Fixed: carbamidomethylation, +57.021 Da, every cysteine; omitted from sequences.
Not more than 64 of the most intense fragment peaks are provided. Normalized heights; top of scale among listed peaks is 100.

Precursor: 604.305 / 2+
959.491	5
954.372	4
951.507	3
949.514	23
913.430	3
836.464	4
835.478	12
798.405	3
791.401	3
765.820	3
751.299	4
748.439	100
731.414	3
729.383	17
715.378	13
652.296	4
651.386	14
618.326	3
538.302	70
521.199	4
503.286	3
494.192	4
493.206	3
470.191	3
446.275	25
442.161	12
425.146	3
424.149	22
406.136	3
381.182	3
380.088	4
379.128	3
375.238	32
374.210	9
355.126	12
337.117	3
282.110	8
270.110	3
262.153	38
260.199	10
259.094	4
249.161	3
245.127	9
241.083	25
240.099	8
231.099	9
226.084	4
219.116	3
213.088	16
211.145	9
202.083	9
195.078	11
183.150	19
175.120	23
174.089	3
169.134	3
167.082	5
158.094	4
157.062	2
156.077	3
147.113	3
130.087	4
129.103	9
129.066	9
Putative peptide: EQ[Deamidated]NSPIYISR, probability 99%
Molecular formula: C52H82N14O19; Share of listed intensity explained: 64%; Bonds covered: 8 of 9; Neutral mass: 1206.595 Da; Order taken from the database: E1-Q2
Assigned peaks:
mz,ion
158.094,y1-NH3
174.089,int NS-CO
175.120,y1
183.150,int PI-CO
202.083,int NS
211.145,int PI
231.099,a2
241.083,b2-H2O
245.127,y2-NH3
259.094,b2
262.153,y2
355.126,b3-H2O
374.210,int PIY
375.238,y3
442.161,b4-H2O
538.302,y4
651.386,y5
652.296,b6-H2O
731.414,y6-NH3
748.439,y6
835.478,y7
949.514,y8

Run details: Sample organism: Homo sapiens. Enzymatic digestion was performed using trypsin. Fragmentation used: HCD.